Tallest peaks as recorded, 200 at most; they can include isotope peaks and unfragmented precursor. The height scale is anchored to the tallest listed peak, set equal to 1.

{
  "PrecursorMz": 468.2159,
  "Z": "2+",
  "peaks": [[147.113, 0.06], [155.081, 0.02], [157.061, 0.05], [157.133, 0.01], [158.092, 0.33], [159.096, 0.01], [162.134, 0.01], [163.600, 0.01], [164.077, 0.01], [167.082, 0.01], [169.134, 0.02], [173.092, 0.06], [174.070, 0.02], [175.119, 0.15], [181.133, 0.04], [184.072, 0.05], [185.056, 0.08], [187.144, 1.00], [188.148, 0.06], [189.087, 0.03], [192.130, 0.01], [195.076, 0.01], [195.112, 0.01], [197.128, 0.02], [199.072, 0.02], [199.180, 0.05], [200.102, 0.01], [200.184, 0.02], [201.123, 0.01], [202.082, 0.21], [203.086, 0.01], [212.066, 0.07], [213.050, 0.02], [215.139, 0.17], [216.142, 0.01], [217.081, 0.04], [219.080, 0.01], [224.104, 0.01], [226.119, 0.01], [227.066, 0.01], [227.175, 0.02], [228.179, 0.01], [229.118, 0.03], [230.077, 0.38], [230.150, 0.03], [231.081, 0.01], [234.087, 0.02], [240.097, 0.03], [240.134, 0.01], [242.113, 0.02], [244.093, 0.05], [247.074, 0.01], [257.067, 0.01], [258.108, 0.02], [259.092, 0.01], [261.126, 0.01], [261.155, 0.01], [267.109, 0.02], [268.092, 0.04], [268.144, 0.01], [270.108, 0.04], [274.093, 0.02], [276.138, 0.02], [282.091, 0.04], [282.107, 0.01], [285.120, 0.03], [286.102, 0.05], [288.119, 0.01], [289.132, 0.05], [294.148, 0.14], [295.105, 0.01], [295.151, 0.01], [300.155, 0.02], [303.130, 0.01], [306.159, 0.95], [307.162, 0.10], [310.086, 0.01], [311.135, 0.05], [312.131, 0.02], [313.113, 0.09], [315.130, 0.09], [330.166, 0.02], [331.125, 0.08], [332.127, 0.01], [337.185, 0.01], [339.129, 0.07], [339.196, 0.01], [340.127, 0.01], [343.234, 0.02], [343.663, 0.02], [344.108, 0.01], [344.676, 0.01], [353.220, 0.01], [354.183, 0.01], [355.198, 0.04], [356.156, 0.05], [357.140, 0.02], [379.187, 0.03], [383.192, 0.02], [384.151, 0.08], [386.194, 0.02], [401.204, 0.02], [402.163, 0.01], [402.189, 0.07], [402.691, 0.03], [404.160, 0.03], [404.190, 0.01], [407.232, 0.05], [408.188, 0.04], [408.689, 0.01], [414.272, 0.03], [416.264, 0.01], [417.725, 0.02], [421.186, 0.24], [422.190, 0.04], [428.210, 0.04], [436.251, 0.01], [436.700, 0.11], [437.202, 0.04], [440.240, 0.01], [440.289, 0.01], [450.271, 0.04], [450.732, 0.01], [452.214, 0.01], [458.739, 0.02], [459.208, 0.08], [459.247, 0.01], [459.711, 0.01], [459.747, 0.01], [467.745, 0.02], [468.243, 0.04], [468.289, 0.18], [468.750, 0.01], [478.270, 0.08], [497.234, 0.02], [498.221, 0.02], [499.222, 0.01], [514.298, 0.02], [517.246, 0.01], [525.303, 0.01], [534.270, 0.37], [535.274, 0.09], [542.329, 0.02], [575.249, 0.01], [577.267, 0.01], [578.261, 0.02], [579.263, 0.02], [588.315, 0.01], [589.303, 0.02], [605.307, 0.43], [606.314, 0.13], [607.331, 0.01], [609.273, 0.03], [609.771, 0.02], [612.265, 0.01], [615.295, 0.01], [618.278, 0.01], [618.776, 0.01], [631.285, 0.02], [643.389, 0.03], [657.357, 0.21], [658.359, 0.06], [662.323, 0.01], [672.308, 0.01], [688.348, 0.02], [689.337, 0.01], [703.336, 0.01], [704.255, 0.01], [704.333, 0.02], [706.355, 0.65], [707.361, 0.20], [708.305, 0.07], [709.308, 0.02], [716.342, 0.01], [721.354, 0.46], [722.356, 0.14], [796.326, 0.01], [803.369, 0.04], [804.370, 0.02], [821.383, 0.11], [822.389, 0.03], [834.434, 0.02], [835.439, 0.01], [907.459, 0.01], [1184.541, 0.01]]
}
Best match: [Carbamidomethyl]-GDTALDMR
Probability correct: 0.80
Competing matches: nothing close
Measured neutral mass: 934.417 Da
Fragment assignments:
y1	175.119
y2	306.159
y3	421.186
y4	534.270
y5	605.307
y6	706.355
y7	821.383
b2	230.077
b3	331.125
b4	402.163
y1-NH3	158.092
y2-NH3	289.132
y3-NH3	404.160
y4-NH3	517.246
y6-H2O	688.348
y6-H2O++	344.676
y7-H2O	803.369
y7-H2O++	402.189
b2-H2O	212.066
b3-H2O	313.113
b4-H2O	384.151
b5-H2O	497.234
b6-H2O	612.265
a2	202.082
a3	303.130
p-H2O++	459.208
int(TA-H2O)	155.081
int(TA)	173.092
int(DT-CO)	189.087
int(DT-H2O)	199.072
int(LD-CO)	201.123
int(DT)	217.081
int(DM-CO)	219.080
int(LD)	229.118
int(DM)	247.074
int(DTA-H2O)	270.108
int(DTA)	288.119
int(ALD)	300.155
int(DTAL)	401.204
y1-NH3 isotope	159.096
a2 isotope	203.086
b2 isotope	231.081
y2 isotope	307.162
b3 isotope	332.127
y7-H2O++ isotope	402.691
y3 isotope	422.190
p-H2O++ isotope	459.711
y4 isotope	535.274
y5 isotope	606.314
y6 isotope	707.361
y7-H2O isotope	804.370
y7 isotope	822.389

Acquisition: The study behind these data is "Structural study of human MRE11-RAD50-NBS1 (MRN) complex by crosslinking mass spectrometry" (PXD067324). The sample was obtained from Homo sapiens. Experimental condition: material: purified recombinant MRN complex with ATM and DNA; strain: Expi293F (expression host); treatment: BS3 crosslinking with 80 bp dsDNA, ATP and ATM; extract: in-gel trypsin digest. Digestion of the proteins employed trypsin. Spectra were acquired on Orbitrap Exploris 480. Note that fragments of known charge are reported as if singly charged.